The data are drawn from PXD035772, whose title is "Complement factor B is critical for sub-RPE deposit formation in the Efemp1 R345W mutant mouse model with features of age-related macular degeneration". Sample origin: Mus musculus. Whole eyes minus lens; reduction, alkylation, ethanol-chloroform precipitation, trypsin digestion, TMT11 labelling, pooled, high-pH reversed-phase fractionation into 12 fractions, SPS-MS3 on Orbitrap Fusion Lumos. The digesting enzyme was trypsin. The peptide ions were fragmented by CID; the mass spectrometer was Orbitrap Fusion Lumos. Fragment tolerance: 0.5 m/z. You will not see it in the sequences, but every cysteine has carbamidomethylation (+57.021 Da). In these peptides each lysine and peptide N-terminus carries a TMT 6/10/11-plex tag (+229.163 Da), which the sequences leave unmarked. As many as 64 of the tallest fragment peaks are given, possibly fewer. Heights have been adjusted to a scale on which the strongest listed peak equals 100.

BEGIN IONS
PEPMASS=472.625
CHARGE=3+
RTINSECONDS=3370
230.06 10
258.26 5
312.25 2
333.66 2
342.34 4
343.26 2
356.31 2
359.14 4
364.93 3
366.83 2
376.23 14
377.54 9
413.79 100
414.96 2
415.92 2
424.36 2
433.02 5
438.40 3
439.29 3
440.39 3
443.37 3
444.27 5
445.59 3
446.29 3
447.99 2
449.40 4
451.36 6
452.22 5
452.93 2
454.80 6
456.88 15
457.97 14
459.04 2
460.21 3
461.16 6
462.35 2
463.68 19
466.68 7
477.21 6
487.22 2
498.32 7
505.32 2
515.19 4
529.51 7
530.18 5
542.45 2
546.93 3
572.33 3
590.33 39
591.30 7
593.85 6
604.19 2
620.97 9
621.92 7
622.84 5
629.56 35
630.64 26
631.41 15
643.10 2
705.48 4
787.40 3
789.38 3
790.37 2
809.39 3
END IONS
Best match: ERPVDITK
Match confidence: confident
Chemical formula: C57[13C]8H112N14[15N]2O18 | Monoisotopic mass: 1414.8550 Da | Explained intensity: 35% | Source protein: Obscurin (Obscn, A2AAJ9) | Residues: 3256-3263 | Residues whose order the peaks leave open: E1-R2, P3-V4
Peak assignments: y1 376.23, b5²⁺ 413.79, y2 477.21, b2 515.19, y3 590.33, y3 iso1 591.30, y4 705.48